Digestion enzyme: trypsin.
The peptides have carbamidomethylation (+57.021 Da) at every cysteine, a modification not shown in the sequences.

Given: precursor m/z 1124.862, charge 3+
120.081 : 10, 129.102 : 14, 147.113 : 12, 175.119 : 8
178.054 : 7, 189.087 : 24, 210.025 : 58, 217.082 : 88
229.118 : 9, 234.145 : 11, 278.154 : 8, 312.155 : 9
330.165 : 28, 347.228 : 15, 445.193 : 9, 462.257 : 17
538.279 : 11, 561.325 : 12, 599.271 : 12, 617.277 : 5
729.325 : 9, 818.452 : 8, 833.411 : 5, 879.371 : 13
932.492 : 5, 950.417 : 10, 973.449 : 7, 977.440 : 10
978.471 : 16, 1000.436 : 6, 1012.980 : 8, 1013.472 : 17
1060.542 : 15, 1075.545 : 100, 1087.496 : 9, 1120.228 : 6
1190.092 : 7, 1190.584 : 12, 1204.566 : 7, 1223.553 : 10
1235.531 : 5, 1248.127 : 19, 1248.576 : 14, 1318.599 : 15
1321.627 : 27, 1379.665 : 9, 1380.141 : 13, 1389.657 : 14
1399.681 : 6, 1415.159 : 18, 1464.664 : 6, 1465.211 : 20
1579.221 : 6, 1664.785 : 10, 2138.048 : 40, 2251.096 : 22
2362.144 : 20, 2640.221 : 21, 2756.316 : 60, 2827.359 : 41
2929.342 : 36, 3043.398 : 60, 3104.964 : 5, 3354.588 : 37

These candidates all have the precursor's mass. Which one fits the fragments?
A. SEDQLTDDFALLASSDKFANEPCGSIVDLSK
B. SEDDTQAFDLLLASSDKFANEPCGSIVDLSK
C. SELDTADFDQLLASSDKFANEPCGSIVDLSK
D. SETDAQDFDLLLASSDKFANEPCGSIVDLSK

Which one? C, SELDTADFDQLLASSDKFANEPCGSIVDLSK.

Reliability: very high
Peak assignments: 147.113 [y1] | 234.145 [y2] | 347.228 [y3] | 462.257 [y4] | 561.325 [y5] | 818.452 [y8] | 1075.545 [y10] | 538.279 [y10++] | 1204.566 [y11] | 1389.657 [y13] | 1012.980 [y19++] | 2138.048 [y20] | 2251.096 [y21] | 1190.092 [y22++] | 2756.316 [y25] | 2827.359 [y26] | 3043.398 [y28] | 217.082 [b2] | 330.165 [b3] | 445.193 [b4] | 617.277 [b6] | 879.371 [b8] | 1235.531 [b11] | 129.102 [y1-H2O] | 2362.144 [y22-NH3] | 312.155 [b3-H2O] | 599.271 [b6-H2O] | 189.087 [a2] | 229.118 [internal-LD] | 120.081 [F immonium] | 1190.584 [y22++ isotope]